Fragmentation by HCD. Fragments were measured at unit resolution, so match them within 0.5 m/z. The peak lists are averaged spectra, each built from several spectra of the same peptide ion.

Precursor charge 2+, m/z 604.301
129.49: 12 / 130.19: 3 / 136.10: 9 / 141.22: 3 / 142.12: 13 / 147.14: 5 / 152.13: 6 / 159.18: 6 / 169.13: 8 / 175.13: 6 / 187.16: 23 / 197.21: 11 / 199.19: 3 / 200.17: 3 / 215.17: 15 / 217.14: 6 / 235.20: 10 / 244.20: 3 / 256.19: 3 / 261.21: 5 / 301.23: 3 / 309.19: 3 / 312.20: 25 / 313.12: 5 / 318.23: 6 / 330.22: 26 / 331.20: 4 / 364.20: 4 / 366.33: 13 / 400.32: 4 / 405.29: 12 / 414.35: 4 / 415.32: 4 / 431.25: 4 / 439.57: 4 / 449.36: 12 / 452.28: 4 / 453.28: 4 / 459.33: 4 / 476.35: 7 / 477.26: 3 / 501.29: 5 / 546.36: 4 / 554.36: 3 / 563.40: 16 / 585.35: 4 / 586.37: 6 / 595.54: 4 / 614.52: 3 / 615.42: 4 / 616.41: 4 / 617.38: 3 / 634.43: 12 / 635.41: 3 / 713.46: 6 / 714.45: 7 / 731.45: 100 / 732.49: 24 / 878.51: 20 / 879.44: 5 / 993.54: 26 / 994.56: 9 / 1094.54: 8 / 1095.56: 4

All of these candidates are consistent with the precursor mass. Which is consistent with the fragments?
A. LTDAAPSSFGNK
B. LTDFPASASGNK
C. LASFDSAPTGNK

Candidate B: LTDFPASASGNK. Match counts for b and y ions: 9 for A, 16 for B and 4 for C.

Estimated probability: 0.99
Identified fragments: y1-NH3 at 130.19, y1 at 147.14, a2 at 187.16, b2-H2O at 197.21, b2 at 215.17, y2-NH3 at 244.20, y2 at 261.21, y3-NH3 at 301.23, b3-H2O at 312.20, y3 at 318.23, b3 at 330.22, y8(2+) at 366.33, y4 at 405.29, a4 at 449.36, y5 at 476.35, b4 at 477.26, y6 at 563.40, y7-H2O at 616.41, y7 at 634.43, y7 isotope at 635.41, y8-H2O at 713.46, y8 at 731.45, y9 at 878.51, y9 isotope at 879.44, y10 at 993.54, y10 isotope at 994.56, y11 at 1094.54, y11 isotope at 1095.56